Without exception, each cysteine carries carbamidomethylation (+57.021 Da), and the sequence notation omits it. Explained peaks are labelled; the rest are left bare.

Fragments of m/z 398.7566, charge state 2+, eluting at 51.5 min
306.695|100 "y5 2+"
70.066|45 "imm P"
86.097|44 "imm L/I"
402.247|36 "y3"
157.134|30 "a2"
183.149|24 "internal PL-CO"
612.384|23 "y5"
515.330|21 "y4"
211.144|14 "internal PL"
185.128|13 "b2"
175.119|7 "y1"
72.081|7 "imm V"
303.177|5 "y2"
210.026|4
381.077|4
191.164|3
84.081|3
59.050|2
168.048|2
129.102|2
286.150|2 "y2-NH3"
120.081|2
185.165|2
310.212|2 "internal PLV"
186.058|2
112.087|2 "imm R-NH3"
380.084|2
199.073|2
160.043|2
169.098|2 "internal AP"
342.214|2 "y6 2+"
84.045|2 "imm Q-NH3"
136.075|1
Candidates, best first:
- LAPLVQR: 99%
Modifications: none; Elemental formula: C36H65N11O9; Monoisotopic mass: 795.4967 Da; Error: +2.5 ppm; Explained intensity: 92%; Bonds covered: 6 of 6; Source protein: Pyochelin synthetase PchF (pchF, Q9HWG4); Location: 1179-1185; Neutral mass: 795.499 Da

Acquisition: Organism(s): Pseudomonas aeruginosa PAO1. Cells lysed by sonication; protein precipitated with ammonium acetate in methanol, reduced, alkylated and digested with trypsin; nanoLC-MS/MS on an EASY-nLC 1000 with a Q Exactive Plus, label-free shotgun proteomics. Sample details: strain: PAO1; material: cell lysate; medium: iron-starvation medium. Digestion enzyme: trypsin.